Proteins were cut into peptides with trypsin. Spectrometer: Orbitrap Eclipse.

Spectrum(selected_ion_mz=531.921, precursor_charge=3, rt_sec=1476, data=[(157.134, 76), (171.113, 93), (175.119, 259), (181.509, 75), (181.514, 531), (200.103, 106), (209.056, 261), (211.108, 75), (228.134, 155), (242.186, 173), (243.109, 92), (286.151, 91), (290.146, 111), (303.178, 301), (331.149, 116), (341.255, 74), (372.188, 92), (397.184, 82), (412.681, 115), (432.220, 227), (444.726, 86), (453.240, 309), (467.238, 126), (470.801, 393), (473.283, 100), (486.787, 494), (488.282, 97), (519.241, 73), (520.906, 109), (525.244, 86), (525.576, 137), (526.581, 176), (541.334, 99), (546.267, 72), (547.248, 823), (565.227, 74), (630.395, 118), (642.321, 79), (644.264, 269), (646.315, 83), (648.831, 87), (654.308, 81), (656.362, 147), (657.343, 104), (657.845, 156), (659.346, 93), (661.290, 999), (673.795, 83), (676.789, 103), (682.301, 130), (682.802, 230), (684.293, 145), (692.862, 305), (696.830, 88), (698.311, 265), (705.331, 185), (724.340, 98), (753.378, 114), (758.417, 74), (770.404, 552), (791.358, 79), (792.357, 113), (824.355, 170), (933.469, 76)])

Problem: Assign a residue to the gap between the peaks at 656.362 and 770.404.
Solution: gap=114.042; residue=asparagine (N); residue mass=114.043

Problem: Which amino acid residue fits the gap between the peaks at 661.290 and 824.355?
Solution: The match is tyrosine (Y): gap 163.065, residue mass 163.063.

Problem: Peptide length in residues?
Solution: Peptide length = 13 residues.

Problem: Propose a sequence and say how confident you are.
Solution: LKVAEDNYNDEQR
How sure: confident

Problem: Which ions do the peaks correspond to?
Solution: internal VA (171.11); y1 (175.12); b2 (242.19); y2-NH3 (286.15); y2 (303.18); y5^2 (331.15); b3 (341.26); y6^2 (412.68); y3 (432.22); b8^2 (467.24); b5 (541.33); y4 (547.25); y5-NH3 (644.26); b6 (656.36); y5 (661.29); y11^2 (676.79); b7-NH3 (753.38); b7 (770.40); y6 (824.36); b8 (933.47)

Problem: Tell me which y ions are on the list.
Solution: y1, y2, y3, y4, y5, y6 and y11.

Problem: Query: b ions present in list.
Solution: b2, b3, b5, b6, b7 and b8.

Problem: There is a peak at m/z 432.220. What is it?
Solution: At m/z 432.220 the ion is y3, which denotes the last 3 residues (EQR), charge 1+.

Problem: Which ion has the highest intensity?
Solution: m/z 661.290 is due to y5, that is, the last 5 residues (NDEQR), charge 1+.